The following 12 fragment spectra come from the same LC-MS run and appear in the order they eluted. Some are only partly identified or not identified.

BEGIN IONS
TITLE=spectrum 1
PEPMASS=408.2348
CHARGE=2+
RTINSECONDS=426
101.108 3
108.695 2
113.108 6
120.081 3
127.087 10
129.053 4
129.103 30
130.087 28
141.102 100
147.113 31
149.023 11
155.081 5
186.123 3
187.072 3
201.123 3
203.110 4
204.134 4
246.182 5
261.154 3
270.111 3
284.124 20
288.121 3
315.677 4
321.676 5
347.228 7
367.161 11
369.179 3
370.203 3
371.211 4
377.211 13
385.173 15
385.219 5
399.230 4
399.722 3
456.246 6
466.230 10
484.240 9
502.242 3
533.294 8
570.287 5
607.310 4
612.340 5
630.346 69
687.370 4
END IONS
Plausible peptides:
1. [Carbamidomethyl]-KPGETVK (confidence 0.70)
2. K[Carbamidomethyl]PGETVK (confidence 0.05)
The doubt is over which residue is modified.
Peak identities, assuming the first:
mz,ion
101.108,immonium K
129.103,y1-H2O+
130.087,y1-NH3+
147.113,y1+
186.123,b1+
246.182,y2+
270.111,internal-GET-H2O
284.124,internal-PGE
288.121,internal-GET
315.677,y6++
347.228,y3+
385.173,internal-PGET
399.230,p-H2O++
399.722,p-NH3++
484.240,internal-PGETV
533.294,y5+
570.287,b5+
612.340,y6-H2O+
630.346,y6+

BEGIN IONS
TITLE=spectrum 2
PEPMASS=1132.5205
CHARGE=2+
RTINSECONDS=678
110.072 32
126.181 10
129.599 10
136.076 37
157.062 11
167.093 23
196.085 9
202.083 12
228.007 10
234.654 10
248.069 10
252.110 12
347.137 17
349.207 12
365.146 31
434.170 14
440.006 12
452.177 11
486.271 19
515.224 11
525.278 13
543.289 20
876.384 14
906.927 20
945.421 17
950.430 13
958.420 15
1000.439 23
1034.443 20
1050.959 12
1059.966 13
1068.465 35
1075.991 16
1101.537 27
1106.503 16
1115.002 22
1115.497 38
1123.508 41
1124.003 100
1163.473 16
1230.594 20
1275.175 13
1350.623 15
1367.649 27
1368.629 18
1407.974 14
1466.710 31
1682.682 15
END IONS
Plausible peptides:
1. NSYSC[Carbamidomethyl]SVVHEGLHNHH[Carbamidomethyl]TTK (confidence 0.55)
2. NSYSC[Carbamidomethyl]SVVHEGLHNH[Carbamidomethyl]HTTK (confidence 0.10)
3. NSYSC[Carbamidomethyl]SVVHEGLH[Carbamidomethyl]NHHTTK (confidence 0.10)
The doubt is over which residue is modified.
Peak identities, assuming the first:
mz,ion
110.072,immonium H
136.076,immonium Y
202.083,b2+
248.069,internal-SC[Carbamidomethyl]
252.110,internal-HN
347.137,b3-H2O+
349.207,y3+
365.146,b3+
434.170,b4-H2O+
452.177,b4+
525.278,y4-H2O+
543.289,y4+
906.927,y15++
950.430,y16++
958.420,b16++
1000.439,b17-NH3++
1034.443,b9+
1050.959,b18-NH3++
1101.537,y9+
1123.508,p-H2O++
1124.003,p-NH3++
1163.473,b10+
1230.594,y10+
1350.623,y11-NH3+
1367.649,y11+
1466.710,y12+

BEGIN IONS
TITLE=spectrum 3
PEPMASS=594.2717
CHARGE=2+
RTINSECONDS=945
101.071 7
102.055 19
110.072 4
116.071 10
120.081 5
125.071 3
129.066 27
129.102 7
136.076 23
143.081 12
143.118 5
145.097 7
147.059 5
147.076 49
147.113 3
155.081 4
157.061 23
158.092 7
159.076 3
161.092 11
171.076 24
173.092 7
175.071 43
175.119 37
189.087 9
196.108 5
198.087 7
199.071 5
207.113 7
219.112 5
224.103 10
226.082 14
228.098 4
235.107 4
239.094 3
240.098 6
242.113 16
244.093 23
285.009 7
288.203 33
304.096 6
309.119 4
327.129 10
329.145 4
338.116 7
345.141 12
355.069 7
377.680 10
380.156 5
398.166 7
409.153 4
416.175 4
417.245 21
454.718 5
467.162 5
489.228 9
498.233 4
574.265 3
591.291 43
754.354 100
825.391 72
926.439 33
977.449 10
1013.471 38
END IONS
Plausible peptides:
1. SSSTAYMD[Carbamidomethyl]LR (confidence 0.40)
2. SSSTAYM[Carbamidomethyl]DLR (confidence 0.35)
The doubt is over which residue is modified.
Peak identities, assuming the first:
mz,ion
136.076,immonium Y
145.097,internal-TA-CO
147.076,a2+
155.081,internal-TA-H2O
157.061,b2-H2O+
158.092,y1-NH3+
161.092,internal-ST-CO
171.076,internal-ST-H2O
173.092,internal-TA
175.071,b2+
175.119,y1+
189.087,internal-ST
207.113,internal-AY-CO
235.107,internal-AY
244.093,b3-H2O+
288.203,y2+
304.096,internal-MD[Carbamidomethyl]
345.141,b4-H2O+
377.680,y5++
416.175,b5-H2O+
454.718,y7-H2O++
467.162,internal-YMD[Carbamidomethyl]
498.233,y8-H2O++
574.265,y4-NH3+
591.291,y4+
754.354,y5+
825.391,y6+
926.439,y7+
1013.471,y8+

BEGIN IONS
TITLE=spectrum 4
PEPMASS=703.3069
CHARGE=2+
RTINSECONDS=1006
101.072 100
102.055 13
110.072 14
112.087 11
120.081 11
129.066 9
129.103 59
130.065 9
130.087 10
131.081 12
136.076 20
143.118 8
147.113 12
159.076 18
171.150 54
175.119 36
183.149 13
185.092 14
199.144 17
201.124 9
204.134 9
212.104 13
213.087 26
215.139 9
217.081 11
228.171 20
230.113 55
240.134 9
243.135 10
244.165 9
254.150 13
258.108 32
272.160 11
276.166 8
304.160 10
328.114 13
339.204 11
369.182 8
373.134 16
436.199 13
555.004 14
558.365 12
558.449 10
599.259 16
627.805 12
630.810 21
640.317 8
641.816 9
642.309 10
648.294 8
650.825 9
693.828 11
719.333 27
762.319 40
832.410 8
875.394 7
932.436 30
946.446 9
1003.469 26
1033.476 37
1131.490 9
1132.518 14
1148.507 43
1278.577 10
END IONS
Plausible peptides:
1. [Carbamidomethyl]-AEDTGIYYC[Carbamidomethyl]TR (confidence 0.60)
2. AE[Carbamidomethyl]DTGIYYC[Carbamidomethyl]TR (confidence 0.25)
The doubt is over which residue is modified.
Peak identities, assuming the first:
mz,ion
101.072,a1+
102.055,immonium E
112.087,immonium R-NH3
129.066,b1+
131.081,internal-TG-CO
136.076,immonium Y
159.076,internal-TG
175.119,y1+
217.081,internal-DT
230.113,a2+
254.150,internal-TGI-H2O
258.108,b2+
272.160,internal-TGI
276.166,y2+
373.134,b3+
436.199,y3+
599.259,y4+
762.319,y5+
875.394,y6+
932.436,y7+
1033.476,y8+
1131.490,y9-NH3+
1148.507,y9+

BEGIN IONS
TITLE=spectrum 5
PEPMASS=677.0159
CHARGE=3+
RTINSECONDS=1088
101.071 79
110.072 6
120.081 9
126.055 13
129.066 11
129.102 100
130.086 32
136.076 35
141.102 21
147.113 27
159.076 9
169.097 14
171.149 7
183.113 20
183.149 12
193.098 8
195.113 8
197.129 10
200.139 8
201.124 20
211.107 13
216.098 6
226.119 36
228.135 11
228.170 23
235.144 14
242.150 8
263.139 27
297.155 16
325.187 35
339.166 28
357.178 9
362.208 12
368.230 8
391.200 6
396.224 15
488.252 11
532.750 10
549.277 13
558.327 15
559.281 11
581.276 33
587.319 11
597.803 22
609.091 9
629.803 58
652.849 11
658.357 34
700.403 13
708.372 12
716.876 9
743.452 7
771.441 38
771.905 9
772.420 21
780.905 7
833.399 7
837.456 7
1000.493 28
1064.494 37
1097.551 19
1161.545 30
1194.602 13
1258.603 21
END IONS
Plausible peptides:
1. APQVYVLPPPE[Carbamidomethyl]EEM[Oxidation]TKK (confidence 0.25)
2. APQVYVLPPPEEE[Carbamidomethyl]M[Oxidation]TKK (confidence 0.20)
3. APQVYVLPPPEE[Carbamidomethyl]EM[Oxidation]TKK (confidence 0.20)
4. APQVYVLPPPEEEM[Oxidation]TK[Carbamidomethyl]K (confidence 0.10)
The doubt is over which residue is modified.
Peak identities, assuming the first:
mz,ion
101.071,immonium Q
129.102,y1-H2O+
130.086,y1-NH3+
136.076,immonium Y
141.102,a2+
147.113,y1+
169.097,b2+
297.155,b3+
325.187,internal-PQV
362.208,internal-VYV
368.230,a4+
391.200,internal-QVY
396.224,b4+
488.252,internal-PQVY
532.750,y8++
549.277,y9-CH4SO++
581.276,y9++
587.319,internal-PQVYV
597.803,y10-CH4SO++
629.803,y10++
658.357,b6+
700.403,internal-PQVYVL
771.441,b7+
1000.493,y8-CH4SO+
1064.494,y8+
1097.551,y9-CH4SO+
1161.545,y9+
1194.602,y10-CH4SO+
1258.603,y10+

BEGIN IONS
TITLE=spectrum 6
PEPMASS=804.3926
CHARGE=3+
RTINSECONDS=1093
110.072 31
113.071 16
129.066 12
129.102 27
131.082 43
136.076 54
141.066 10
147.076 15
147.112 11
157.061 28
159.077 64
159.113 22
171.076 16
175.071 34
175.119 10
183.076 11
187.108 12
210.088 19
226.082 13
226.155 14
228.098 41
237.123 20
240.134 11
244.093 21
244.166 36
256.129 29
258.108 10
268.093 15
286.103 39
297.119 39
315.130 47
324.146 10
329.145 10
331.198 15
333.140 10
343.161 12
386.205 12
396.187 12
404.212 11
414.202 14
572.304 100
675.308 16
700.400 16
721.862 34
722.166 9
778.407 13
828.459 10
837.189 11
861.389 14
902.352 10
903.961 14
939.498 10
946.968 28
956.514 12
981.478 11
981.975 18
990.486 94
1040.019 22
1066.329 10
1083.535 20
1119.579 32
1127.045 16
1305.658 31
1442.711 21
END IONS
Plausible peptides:
1. GTSSTTITGKKCQSWAAM[Oxidation]FPHR (confidence 0.50)
Peak identities:
mz,ion
110.072,immonium H
131.082,a2+
141.066,b2-H2O+
159.077,b2+
175.119,y1+
228.098,b3-H2O+
315.130,b4-H2O+
333.140,b4+
675.308,y11++
1040.019,y18++
1083.535,y19++
1127.045,y20++

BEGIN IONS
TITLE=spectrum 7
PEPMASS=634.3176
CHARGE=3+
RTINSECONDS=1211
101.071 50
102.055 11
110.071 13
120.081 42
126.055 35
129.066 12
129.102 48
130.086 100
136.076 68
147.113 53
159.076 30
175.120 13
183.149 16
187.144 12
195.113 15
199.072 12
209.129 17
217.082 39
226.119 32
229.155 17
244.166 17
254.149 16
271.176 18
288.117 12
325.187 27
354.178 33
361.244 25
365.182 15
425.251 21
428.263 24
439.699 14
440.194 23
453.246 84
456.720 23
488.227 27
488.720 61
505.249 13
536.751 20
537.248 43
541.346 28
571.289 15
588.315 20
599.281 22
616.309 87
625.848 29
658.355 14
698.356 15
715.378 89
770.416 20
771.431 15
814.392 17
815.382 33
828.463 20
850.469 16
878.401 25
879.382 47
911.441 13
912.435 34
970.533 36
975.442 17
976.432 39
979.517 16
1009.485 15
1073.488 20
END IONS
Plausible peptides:
1. [Carbamidomethyl]-APQVYVLPPPEEEM[Oxidation]TK (confidence 0.80)
Peak identities:
mz,ion
101.071,a1+
102.055,immonium E
129.066,b1+
129.102,y1-H2O+
130.086,y1-NH3+
136.076,immonium Y
147.113,y1+
195.113,internal-PP
226.119,b2+
325.187,internal-PQV
354.178,b3+
425.251,a4+
440.194,y7++
453.246,b4+
456.720,y8-CH4SO++
488.720,y8++
505.249,y9-CH4SO++
537.248,y9++
588.315,a5+
599.281,b5-NH3+
616.309,b5+
698.356,b6-NH3+
715.378,b6+
815.382,y7-CH4SO+
828.463,b7+
879.382,y7+
912.435,y8-CH4SO+
976.432,y8+
1009.485,y9-CH4SO+
1073.488,y9+

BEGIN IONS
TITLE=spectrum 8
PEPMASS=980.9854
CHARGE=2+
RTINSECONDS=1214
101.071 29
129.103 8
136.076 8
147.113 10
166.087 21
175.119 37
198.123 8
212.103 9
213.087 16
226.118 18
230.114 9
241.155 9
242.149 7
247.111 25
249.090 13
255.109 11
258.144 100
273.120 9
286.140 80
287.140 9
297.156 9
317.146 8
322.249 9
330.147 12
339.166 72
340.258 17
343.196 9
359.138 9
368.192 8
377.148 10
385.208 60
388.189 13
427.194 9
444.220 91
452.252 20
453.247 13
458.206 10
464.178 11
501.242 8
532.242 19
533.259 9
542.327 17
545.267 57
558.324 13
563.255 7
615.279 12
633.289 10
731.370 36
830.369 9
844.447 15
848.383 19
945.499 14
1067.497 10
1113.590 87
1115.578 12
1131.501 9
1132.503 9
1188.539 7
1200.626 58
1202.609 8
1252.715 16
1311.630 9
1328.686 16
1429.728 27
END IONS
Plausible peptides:
1. [Carbamidomethyl]-DIVM[Oxidation]TQSPATLSVTPGDR (confidence 0.65)
2. D[Carbamidomethyl]IVM[Oxidation]TQSPATLSVTPGDR (confidence 0.05)
The doubt is over which residue is modified.
Peak identities, assuming the first:
mz,ion
101.071,immonium Q
175.119,y1+
212.103,internal-TQ-H2O
230.114,internal-TQ
247.111,internal-VM[Oxidation]
249.090,internal-M[Oxidation]T
258.144,a2+
273.120,y2-NH3+
286.140,b2+
317.146,internal-TQS
359.138,internal-M[Oxidation]TQ-H2O
377.148,internal-M[Oxidation]TQ
385.208,b3+
427.194,y4-NH3+
444.220,y4+
464.178,internal-M[Oxidation]TQS
532.242,b4+
545.267,y5+
615.279,b5-H2O+
633.289,b5+
731.370,y7+
830.369,b7-H2O+
844.447,y8+
848.383,b7+
945.499,y9+
1113.590,y11+
1200.626,y12+
1328.686,y13+
1429.728,y14+

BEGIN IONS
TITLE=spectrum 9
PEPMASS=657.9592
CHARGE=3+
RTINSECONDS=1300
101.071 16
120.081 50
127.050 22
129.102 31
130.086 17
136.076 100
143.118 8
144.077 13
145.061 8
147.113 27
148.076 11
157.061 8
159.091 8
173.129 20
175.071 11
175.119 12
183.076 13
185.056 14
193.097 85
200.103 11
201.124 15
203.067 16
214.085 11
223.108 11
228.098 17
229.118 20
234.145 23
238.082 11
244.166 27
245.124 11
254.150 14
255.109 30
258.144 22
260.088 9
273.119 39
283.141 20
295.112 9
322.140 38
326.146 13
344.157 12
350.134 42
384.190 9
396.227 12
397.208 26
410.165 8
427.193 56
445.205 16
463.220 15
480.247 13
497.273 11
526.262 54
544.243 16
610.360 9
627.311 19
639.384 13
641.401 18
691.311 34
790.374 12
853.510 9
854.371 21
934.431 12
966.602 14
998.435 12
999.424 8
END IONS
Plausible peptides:
1. [Carbamidomethyl]-NTATVLDSDGSYFM[Oxidation]YSK (confidence 0.75)
Peak identities:
mz,ion
120.081,immonium F
127.050,internal-GS-H2O
129.102,y1-H2O+
130.086,y1-NH3+
136.076,immonium Y
144.077,a1+
145.061,internal-GS
147.113,y1+
173.129,internal-TV-CO
175.071,internal-DS-CO
185.056,internal-DS-H2O
201.124,internal-TV
203.067,internal-DS
229.118,internal-LD
234.145,y2+
245.124,a2+
255.109,b2-H2O+
260.088,internal-SDG
273.119,b2+
295.112,internal-FM[Oxidation]
326.146,b3-H2O+
344.157,b3+
397.208,y3+
427.193,b4-H2O+
445.205,b4+
480.247,y4-CH4SO+
526.262,b5-H2O+
544.243,y4+
627.311,y5-CH4SO+
691.311,y5+
790.374,y6-CH4SO+
854.371,y6+
934.431,y8-CH4SO+
998.435,y8+

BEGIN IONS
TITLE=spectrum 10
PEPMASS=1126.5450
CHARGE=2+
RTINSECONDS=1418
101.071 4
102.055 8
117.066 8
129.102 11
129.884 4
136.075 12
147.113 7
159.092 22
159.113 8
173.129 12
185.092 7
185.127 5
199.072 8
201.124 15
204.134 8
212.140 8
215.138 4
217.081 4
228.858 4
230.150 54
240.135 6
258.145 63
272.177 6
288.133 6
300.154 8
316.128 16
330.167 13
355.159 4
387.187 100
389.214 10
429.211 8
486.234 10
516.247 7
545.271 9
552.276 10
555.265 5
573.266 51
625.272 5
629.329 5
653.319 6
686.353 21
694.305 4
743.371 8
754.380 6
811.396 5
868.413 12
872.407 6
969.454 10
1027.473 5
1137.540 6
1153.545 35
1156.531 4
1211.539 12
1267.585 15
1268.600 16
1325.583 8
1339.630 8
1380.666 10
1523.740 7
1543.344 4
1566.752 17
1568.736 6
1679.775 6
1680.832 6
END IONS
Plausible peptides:
1. [Carbamidomethyl]-SLEWIGEINPSTGGTTYNQK (confidence 0.65)
2. SLE[Carbamidomethyl]WIGEINPSTGGTTYNQK (confidence 0.10)
The doubt is over which residue is modified.
Peak identities, assuming the first:
mz,ion
101.071,immonium Q
102.055,immonium E
117.066,a1+
129.102,y1-H2O+
136.075,immonium Y
147.113,y1+
159.092,immonium W
185.092,internal-PS
230.150,a2+
240.135,b2-H2O+
258.145,b2+
288.133,internal-EW-CO
300.154,internal-IGE
316.128,internal-EW
387.187,b3+
389.214,y3+
429.211,internal-LEW
486.234,internal-EWIG
545.271,a4+
552.276,y4+
573.266,b4+
653.319,y5+
686.353,b5+
743.371,b6+
754.380,y6+
811.396,y7+
868.413,y8+
872.407,b7+
969.454,y9+
1153.545,y11+
1267.585,y12+
1380.666,y13+
1566.752,y15+

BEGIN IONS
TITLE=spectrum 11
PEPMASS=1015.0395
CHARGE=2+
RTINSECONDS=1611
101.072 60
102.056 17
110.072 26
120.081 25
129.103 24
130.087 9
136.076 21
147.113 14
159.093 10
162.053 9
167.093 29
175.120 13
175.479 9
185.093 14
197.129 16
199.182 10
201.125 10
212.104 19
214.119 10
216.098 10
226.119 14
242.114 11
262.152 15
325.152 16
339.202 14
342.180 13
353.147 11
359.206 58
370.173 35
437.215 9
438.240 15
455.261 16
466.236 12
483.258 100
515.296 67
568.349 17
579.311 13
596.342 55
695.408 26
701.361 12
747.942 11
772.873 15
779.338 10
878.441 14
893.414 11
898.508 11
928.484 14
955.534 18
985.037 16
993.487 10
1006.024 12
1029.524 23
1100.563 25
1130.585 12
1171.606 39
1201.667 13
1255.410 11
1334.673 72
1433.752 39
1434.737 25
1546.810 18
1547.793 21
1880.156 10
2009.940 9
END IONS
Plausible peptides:
1. [Carbamidomethyl]-SPQLLVYAATNLADGVPSR (confidence 0.70)
Peak identities:
mz,ion
101.072,immonium Q
136.076,immonium Y
175.120,y1+
185.093,internal-PS
197.129,internal-VP
214.119,a2+
216.098,internal-TN
226.119,internal-PQ
242.114,b2+
262.152,y2+
339.202,internal-PQL
342.180,a3+
353.147,b3-NH3+
359.206,y3+
370.173,b3+
455.261,a4+
466.236,b4-NH3+
483.258,b4+
515.296,y5+
568.349,a5+
579.311,b5-NH3+
596.342,b5+
695.408,b6+
701.361,y7+
928.484,y9+
1006.024,p-H2O++
1029.524,y10+
1100.563,y11+
1171.606,y12+
1334.673,y13+
1433.752,y14+
1546.810,y15+

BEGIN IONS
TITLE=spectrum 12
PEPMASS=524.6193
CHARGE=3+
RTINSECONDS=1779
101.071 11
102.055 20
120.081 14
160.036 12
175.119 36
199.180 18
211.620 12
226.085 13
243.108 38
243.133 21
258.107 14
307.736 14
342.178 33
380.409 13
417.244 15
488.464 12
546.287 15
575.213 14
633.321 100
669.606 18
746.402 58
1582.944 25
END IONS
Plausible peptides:
1. NQVLQELISELER with an M+1 precursor (confidence 0.99)
Cleavages seen: 7 of 12
Protein's organism: Pteropus alecto
Peak identities:
mz,ion
101.071,immonium Q
102.055,immonium E
175.119,y1+
226.085,b2-NH3+
243.108,b2+
243.133,internal-EL
258.107,internal-QE
342.178,b3+
417.244,y3+
546.287,y4+
633.321,y5+
746.402,y6+

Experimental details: Proteins were digested with trypsin. Instrument used: Q Exactive HF. Fragmentation used: HCD.